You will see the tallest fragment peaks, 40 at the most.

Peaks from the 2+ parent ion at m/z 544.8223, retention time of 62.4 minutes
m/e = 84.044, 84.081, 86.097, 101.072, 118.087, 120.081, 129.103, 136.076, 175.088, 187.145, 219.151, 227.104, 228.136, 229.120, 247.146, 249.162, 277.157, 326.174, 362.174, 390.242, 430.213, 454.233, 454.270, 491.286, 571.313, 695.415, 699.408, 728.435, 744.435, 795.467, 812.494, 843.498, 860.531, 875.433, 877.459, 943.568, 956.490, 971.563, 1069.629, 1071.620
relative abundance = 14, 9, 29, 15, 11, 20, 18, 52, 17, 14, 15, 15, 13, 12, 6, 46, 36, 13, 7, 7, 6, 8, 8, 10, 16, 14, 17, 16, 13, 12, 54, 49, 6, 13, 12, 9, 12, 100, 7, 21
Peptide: YLIKPEVQV
Estimated confidence: very high
Chemical formula: C52H85N11O14 | Precursor error: +2.1 ppm | Bonds covered: 6 of 8 | Organism: Homo sapiens | Neutral mass: 1087.630 Da
Annotation: 971.563: b8 | 812.494: y7 | 136.076: Y immonium | 843.498: b7 | 249.162: a2 | 277.157: b2 | 86.097: L/I immonium | 699.408: y6 | 571.313: y5 | 101.072: Q immonium | 227.104: int PE | 84.044: E-H2O immonium | 326.174: int PEV | 744.435: b6 | 228.136: y2-H2O | 795.467: y7-NH3 | 229.120: y2-NH3 | 118.087: y1 | 943.568: a8 | 84.081: K-NH3 immonium | 454.270: int KPEV | 454.233: int PEVQ | 390.242: b3

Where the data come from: The sample is from Homo sapiens. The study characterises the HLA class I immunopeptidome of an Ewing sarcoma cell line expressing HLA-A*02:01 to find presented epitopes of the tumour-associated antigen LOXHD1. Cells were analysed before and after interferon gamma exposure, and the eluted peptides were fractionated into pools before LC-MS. The peptides under study were measured in the absence of a protease digestion step. The mass spectrometer used for acquisition was Orbitrap Fusion.